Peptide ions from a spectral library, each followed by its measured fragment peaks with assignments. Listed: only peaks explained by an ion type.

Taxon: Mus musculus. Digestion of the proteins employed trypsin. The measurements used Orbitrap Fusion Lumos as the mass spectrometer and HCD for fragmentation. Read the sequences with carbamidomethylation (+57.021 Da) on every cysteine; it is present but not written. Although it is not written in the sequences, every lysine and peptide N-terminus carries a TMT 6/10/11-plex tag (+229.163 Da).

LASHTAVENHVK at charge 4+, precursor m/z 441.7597
145.097; 40 "int(TA-CO)"
173.092; 48 "int(TA)"
209.140; 23 "int(HV-CO)"
229.118; 21 "int(VE)"
230.170; 306 "intact tag"
237.135; 28 "int(HV)"
252.109; 36 "int(NH)"
306.705; 51 "y3++"
310.690; 34 "b4-H2O++"
315.259; 41 "a1"
319.695; 121 "b4++"
343.254; 135 "b1"
359.249; 27 "y1-NH3"
361.214; 184 "b5-H2O++"
363.727; 20 "y4++"
370.219; 149 "b5++"
376.276; 999 "y1"
386.297; 36 "a2"
396.732; 177 "b6-H2O++"
405.737; 131 "b6++"
414.292; 264 "b2"
446.266; 46 "b7-H2O++"
455.272; 41 "b7++"
473.329; 137 "a3"
475.344; 494 "y2"
483.313; 111 "b3-H2O"
501.324; 437 "b3"
510.788; 54 "b8-H2O++"
519.793; 38 "b8++"
567.809; 44 "b9-H2O++"
610.386; 41 "a4"
612.403; 69 "y3"
638.382; 64 "b4"
726.446; 28 "y4"
739.428; 20 "b5"
810.468; 21 "b6"
855.487; 23 "y5"
Chance of being right: 99%

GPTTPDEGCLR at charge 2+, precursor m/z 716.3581
133.043; 54 "immonium C(cam)"
158.092; 65 "y1-NH3"
175.119; 347 "y1"
213.087; 72 "int(PD)"
230.170; 579 "intact tag"
259.197; 160 "a1"
271.177; 120 "y2-NH3"
287.192; 258 "b1"
288.203; 76 "y2"
314.135; 40 "int(TPD)"
329.091; 57 "int(EGC-H2O)"
342.130; 63 "int(PDE)"
347.103; 71 "int(EGC)"
399.151; 49 "int(PDEG)"
431.207; 52 "y3-NH3"
457.297; 80 "a3"
485.293; 191 "b3"
505.256; 336 "y4"
558.346; 170 "a4"
559.183; 57 "int(PDEGC)"
568.330; 105 "b4-H2O"
586.340; 590 "b4"
616.289; 51 "y5-H2O"
617.272; 42 "y5-NH3"
634.298; 999 "y5"
732.298; 53 "y6-NH3"
798.420; 549 "b6"
829.349; 99 "y7-NH3"
846.378; 465 "y7"
927.464; 180 "b7"
947.426; 127 "y8"
984.485; 178 "b8"
1048.474; 71 "y9"
1116.518; 147 "a9"
1144.515; 104 "b9"
1145.527; 395 "y10"
Chance of being right: 99%

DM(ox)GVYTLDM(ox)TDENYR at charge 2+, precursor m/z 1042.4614
136.075; 160 "immonium Y"
175.119; 272 "y1"
230.170; 350 "intact tag"
317.202; 402 "a1"
321.156; 119 "y2-NH3"
345.197; 449 "b1"
428.234; 119 "b2-CH4SO"
435.199; 96 "y3-NH3"
452.226; 247 "y3"
485.256; 278 "b3-CH4SO"
549.253; 70 "b3"
581.268; 747 "y4"
584.324; 472 "b4-CH4SO"
620.327; 154 "a4"
648.322; 210 "b4"
696.295; 386 "y5"
747.387; 402 "b5-CH4SO"
780.314; 95 "y6-NH3"
797.341; 149 "y6"
848.435; 250 "b6-CH4SO"
880.379; 999 "y7-CH4SO"
912.435; 138 "b6"
944.377; 130 "y7"
961.519; 212 "b7-CH4SO"
995.405; 202 "y8-CH4SO"
1010.462; 448 "parent-CH4SO++"
1076.545; 582 "b8-CH4SO"
1108.490; 287 "y9-CH4SO"
1140.542; 113 "b8"
1209.539; 254 "y10-CH4SO"
1372.601; 406 "y11-CH4SO"
1439.652; 97 "b11-CH4SO"
1528.691; 291 "y13-CH4SO"
Chance of being right: 99%

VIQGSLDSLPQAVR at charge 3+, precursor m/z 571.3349
158.092; 71 "y1-NH3"
173.128; 101 "int(SL-CO)"
175.119; 532 "y1"
198.124; 53 "int(PQ-CO)"
201.123; 80 "int(SL)"
203.066; 87 "int(DS)"
226.119; 245 "int(PQ)"
229.118; 85 "int(LD)"
230.170; 344 "intact tag"
277.158; 58 "y5-NH3++"
285.672; 217 "y5++"
297.156; 277 "int(PQA)"
301.244; 166 "a1"
328.198; 53 "y3-NH3"
329.239; 509 "b1"
345.225; 160 "y3"
396.224; 118 "int(PQAV)"
414.328; 51 "a2"
442.323; 749 "b2"
456.257; 93 "y4-NH3"
473.283; 223 "y4"
542.387; 82 "a3"
553.310; 209 "y5-NH3"
610.376; 50 "b4-NH3"
627.403; 617 "b4"
683.419; 183 "y6"
686.439; 289 "a5"
696.424; 599 "b5-H2O"
697.412; 66 "b5-NH3"
714.434; 999 "b5"
770.451; 580 "y7"
799.523; 58 "a6"
809.508; 56 "b6-H2O"
827.518; 141 "b6"
867.468; 59 "y8-H2O"
885.478; 568 "y8"
942.544; 496 "b7"
998.561; 123 "y9"
1001.581; 71 "a8"
1011.565; 479 "b8-H2O"
1029.576; 285 "b8"
Chance of being right: 99%